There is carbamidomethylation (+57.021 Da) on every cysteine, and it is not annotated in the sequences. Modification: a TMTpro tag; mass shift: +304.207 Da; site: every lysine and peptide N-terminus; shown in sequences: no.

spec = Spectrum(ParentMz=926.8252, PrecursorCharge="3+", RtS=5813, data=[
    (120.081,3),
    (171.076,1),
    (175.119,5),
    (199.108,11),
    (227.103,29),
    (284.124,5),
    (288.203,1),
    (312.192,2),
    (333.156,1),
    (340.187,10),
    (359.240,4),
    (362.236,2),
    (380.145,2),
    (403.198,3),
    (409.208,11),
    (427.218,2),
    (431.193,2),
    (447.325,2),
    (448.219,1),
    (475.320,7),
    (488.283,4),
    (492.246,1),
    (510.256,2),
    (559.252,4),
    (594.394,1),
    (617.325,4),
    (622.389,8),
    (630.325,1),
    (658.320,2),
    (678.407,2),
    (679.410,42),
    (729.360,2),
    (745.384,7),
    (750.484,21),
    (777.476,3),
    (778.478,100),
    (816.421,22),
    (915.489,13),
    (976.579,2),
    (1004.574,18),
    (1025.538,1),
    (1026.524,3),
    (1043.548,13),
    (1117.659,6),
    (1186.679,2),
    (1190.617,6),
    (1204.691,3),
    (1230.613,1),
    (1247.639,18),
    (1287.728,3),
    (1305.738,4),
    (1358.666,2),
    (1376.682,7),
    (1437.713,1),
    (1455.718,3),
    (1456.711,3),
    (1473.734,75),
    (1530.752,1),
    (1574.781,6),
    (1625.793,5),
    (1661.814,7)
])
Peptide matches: {"GLFGVPELSTPEGFQVAQEEALR": "99%"}
Chemical formula: C119[13C]7H197N29[15N]2O39
Calculated monoisotopic mass: 2777.4560 Da
Matched intensity: 93%
Cleavages seen: 21 of 22
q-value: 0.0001
Organism: Rattus norvegicus
Order not fixed by the main ion series: P6-E7
Interpreted peaks: 120.081 -> F immonium; 175.119 -> y1; 199.108 -> internal-TP; 227.103 -> internal-PE; 284.124 -> internal-PEG; 288.203 -> y2; 333.156 -> internal-GFQ; 340.187 -> internal-PEL; 359.240 -> y3; 362.236 -> b1; 427.218 -> internal-PELS; 431.193 -> internal-PEGF; 447.325 -> a2; 475.320 -> b2; 488.283 -> y4; 559.252 -> internal-PEGFQ; 594.394 -> a3; 617.325 -> y5; 622.389 -> b3; 658.320 -> internal-PEGFQV; 679.410 -> b4; 745.384 -> y6; 750.484 -> a5; 778.478 -> b5; 816.421 -> y7; 915.489 -> y8; 976.579 -> a7; 1004.574 -> b7; 1025.538 -> y9-H2O; 1026.524 -> y9-NH3; 1043.548 -> y9; 1117.659 -> b8; 1186.679 -> b9-H2O; 1190.617 -> y10; 1204.691 -> b9; 1230.613 -> y11-NH3; 1247.639 -> y11; 1287.728 -> b10-H2O; 1305.738 -> b10; 1358.666 -> y12-H2O; 1376.682 -> y12; 1455.718 -> y13-H2O; 1456.711 -> y13-NH3; 1473.734 -> y13; 1574.781 -> y14; 1661.814 -> y15

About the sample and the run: The biological material was derived from Rattus norvegicus. Peptides were generated by digestion with trypsin. Instrument used: Q Exactive HF.